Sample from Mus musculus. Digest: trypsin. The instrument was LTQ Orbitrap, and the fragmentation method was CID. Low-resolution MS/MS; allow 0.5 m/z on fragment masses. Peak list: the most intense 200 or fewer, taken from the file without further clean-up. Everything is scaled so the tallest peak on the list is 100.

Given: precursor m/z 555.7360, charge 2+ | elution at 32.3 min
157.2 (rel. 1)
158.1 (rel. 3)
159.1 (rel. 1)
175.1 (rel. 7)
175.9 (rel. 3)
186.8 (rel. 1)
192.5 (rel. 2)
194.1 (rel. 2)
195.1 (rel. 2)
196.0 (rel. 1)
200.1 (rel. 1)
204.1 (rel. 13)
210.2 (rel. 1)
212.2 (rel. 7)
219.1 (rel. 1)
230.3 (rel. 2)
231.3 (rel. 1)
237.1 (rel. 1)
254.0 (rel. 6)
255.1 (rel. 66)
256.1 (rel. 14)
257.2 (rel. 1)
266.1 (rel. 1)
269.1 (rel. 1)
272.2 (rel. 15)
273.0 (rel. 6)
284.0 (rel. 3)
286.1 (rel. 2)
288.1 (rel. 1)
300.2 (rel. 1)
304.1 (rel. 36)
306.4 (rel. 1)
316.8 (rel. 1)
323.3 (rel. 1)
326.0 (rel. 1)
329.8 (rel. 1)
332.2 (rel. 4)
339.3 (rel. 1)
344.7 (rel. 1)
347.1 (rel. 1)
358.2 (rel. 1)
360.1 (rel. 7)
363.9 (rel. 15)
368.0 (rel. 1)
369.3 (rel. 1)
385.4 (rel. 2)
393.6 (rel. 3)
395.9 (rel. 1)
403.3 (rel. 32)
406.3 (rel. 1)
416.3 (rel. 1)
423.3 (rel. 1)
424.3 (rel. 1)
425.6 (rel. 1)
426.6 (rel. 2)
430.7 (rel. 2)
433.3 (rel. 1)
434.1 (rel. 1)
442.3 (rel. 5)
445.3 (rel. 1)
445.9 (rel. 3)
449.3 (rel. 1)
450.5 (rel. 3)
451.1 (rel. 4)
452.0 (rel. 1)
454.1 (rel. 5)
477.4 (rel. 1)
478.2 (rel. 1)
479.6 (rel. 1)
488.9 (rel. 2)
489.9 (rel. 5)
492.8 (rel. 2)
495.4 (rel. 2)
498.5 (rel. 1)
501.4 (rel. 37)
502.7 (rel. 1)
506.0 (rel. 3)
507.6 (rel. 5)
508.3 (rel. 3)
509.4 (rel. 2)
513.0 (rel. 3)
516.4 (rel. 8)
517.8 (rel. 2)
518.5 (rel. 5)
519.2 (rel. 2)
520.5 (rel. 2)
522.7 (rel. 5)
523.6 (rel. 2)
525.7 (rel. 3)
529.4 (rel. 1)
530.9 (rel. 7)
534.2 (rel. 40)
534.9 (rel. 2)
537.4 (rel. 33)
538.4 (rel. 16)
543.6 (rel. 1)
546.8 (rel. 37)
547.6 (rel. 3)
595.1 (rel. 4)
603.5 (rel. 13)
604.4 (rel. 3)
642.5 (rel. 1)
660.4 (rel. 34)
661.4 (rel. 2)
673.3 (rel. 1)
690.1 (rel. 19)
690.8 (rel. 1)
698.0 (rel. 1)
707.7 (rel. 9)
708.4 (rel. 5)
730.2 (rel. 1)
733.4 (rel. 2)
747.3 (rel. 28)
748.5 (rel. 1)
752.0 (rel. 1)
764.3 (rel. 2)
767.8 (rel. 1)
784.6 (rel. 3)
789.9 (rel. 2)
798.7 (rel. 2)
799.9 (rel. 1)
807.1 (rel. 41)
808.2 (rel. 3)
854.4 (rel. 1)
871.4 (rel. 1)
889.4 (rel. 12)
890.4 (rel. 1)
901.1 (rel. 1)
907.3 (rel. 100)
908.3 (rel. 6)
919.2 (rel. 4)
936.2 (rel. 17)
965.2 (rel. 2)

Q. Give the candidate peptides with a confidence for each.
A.
  [+43.0058]-C[+57.0215]C[+57.0215]SGSLVER (probable, 90%)

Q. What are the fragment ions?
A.
907.3: y8+
807.1: b7+
546.8: precursor-H2O++
304.1: y2+
660.4: y6+
403.3: y3+
747.3: y7+
690.1: b6-H2O+
936.2: b8+
363.9: b2+
204.1: b1+
603.5: y5+
889.4: y8-H2O+
516.4: y4+
175.1: y1+
708.4: b6+
451.1: b3+
595.1: b5+
158.1: y1-NH3+
604.4: y5+ isotope
508.3: b4+
808.2: b7+ isotope
286.1: y2-H2O+
661.4: y6+ isotope
452.0: b3+ isotope
890.4: y8-H2O+ isotope
748.5: y7+ isotope

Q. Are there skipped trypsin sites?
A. No.